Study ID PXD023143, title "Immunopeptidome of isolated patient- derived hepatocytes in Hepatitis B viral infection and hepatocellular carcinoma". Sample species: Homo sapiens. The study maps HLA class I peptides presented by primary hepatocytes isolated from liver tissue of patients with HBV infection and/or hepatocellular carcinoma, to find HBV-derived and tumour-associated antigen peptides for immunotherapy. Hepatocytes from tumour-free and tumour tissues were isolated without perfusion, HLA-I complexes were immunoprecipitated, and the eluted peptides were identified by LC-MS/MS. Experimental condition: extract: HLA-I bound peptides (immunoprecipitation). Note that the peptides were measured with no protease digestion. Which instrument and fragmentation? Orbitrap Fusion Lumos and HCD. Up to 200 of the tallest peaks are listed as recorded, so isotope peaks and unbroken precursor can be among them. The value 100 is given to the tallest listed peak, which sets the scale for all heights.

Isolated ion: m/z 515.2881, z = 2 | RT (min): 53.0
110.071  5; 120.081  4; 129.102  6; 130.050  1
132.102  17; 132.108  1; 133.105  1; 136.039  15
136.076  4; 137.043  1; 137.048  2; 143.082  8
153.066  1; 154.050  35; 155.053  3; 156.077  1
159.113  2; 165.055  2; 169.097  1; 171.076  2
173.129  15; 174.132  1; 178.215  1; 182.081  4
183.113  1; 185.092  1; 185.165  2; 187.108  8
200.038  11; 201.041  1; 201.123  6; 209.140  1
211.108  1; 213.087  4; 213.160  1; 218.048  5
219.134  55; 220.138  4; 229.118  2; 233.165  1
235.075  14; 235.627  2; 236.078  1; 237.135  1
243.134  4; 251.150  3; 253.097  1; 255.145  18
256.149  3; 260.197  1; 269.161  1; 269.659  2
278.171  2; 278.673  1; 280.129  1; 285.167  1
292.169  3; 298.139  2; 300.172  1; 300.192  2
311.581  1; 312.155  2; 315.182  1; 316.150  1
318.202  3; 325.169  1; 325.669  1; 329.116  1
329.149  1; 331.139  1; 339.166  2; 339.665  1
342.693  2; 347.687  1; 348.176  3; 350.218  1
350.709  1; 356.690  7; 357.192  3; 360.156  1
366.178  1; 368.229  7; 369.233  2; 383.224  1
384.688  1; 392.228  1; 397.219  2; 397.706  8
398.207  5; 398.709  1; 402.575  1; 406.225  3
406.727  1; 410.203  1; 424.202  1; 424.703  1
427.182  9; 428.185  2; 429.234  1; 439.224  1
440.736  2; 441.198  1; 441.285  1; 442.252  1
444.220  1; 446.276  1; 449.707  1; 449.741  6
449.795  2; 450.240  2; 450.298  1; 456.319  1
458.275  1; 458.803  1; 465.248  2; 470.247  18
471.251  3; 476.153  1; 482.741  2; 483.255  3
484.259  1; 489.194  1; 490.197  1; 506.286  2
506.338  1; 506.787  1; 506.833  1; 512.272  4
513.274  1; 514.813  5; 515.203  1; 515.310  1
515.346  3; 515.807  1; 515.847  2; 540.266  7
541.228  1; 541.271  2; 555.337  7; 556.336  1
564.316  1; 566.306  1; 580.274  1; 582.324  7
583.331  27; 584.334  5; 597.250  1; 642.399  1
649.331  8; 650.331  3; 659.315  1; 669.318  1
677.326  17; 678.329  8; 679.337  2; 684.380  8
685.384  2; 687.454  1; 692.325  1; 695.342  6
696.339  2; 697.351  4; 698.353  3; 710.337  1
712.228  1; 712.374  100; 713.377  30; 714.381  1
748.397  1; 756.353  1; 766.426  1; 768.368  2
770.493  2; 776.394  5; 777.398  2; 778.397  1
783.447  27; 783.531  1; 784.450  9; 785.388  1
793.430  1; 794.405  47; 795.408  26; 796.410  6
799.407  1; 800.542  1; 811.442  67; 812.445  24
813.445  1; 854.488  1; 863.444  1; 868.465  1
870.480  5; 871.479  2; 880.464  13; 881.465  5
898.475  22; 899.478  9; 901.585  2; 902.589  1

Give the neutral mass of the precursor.
Neutral mass = 2 × (m/z − 1.00728) = 1028.562 Da.

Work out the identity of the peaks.
132.102 [y1+], 219.134 [y2+], 318.202 [y3+], 285.167 [b2+], 470.247 [b4+], 235.627 [b4++], 583.331 [b5+], 292.169 [b5++], 712.374 [b6+], 356.690 [b6++], 811.442 [b7+], 406.225 [b7++], 898.475 [b8+], 449.741 [b8++], 201.123 [y2-H2O+], 300.192 [y3-H2O+], 429.234 [y4-H2O+], 566.306 [b5-NH3+], 695.342 [b6-NH3+], 347.687 [b6-H2O++], 348.176 [b6-NH3++], 793.430 [b7-H2O+], 397.219 [b7-H2O++], 880.464 [b8-H2O+], 440.736 [b8-H2O++], 442.252 [a4+], 555.337 [a5+], 684.380 [a6+], 783.447 [a7+], 870.480 [a8+], 506.286 [prec-H2O++], 159.113 [VS-CO internal], 169.097 [VS-H2O internal], 187.108 [VS internal], 211.108 [EV-H2O internal], 229.118 [EV internal], 243.134 [IE internal], 298.139 [EVS-H2O internal], 316.150 [EVS internal], 133.105 [y1+ M+1], 220.138 [y2+ M+1], 357.192 [b6++ M+1], 406.727 [b7++ M+1], 450.240 [b8++ M+1], 471.251 [b4+ M+1], 506.787 [prec-H2O++ M+1], 556.336 [a5+ M+1], 584.334 [b5+ M+1], 685.384 [a6+ M+1], 696.339 [b6-NH3+ M+1], 713.377 [b6+ M+1], 714.381 [b6+ M+2], 784.450 [a7+ M+1], 812.445 [b7+ M+1], 813.445 [b7+ M+2], 871.479 [a8+ M+1], 881.465 [b8-H2O+ M+1], 899.478 [b8+ M+1]

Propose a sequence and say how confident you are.
RQGQIEVSI
Estimated confidence: 0.99
Further peaks fit a co-eluting peptide: SM[+15.9949]PDVDLHV, charge 2, m/z 514.74; its peaks: 235.075 [b2+], 255.145 [y2+], 368.229 [y3+], 483.255 [y4+], 582.324 [y5+], 697.351 [y6+], 794.405 [y7+]